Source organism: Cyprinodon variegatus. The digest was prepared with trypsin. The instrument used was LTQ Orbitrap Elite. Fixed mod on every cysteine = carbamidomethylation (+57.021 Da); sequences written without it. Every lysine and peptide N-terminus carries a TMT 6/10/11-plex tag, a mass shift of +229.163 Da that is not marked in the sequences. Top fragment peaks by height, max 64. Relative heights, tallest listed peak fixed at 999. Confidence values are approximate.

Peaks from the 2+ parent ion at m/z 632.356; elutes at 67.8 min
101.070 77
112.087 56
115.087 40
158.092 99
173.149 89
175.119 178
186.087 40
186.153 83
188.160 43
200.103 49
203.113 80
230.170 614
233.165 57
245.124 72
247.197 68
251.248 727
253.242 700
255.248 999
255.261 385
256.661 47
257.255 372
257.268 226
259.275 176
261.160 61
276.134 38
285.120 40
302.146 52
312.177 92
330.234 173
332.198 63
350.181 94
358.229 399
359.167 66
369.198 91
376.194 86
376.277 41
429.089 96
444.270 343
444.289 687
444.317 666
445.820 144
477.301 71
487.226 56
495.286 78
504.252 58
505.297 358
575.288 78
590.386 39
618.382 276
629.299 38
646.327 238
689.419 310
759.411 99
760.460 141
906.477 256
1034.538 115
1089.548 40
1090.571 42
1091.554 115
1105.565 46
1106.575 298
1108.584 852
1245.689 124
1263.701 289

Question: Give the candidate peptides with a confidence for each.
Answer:
- QFIAAQGGSR - 99%

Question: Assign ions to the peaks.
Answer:
101.070,imm. Q
112.087,imm. R-NH3
158.092,y(1)-NH3
175.119,y(1)
230.170,cleaved tag
245.124,y(2)-NH3
302.146,y(3)-NH3
330.234,a(1)
332.198,int. FIA
358.229,b(1)
359.167,y(4)-NH3
376.194,y(4)
477.301,a(2)
487.226,y(5)-NH3
504.252,y(5)
505.297,b(2)
575.288,y(6)
590.386,a(3)
618.382,b(3)
629.299,y(7)-NH3
646.327,y(7)
689.419,b(4)
759.411,y(8)
760.460,b(5)
906.477,y(9)
1263.701,parent

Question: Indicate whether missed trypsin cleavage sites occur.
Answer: Count: 0.

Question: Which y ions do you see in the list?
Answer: y1, y4, y5, y6, y7, y8 and y9.

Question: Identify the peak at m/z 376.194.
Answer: m/z 376.194 = y(4); the last 4 residues (GGSR), charge 1+.

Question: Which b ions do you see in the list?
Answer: b1, b2, b3, b4 and b5.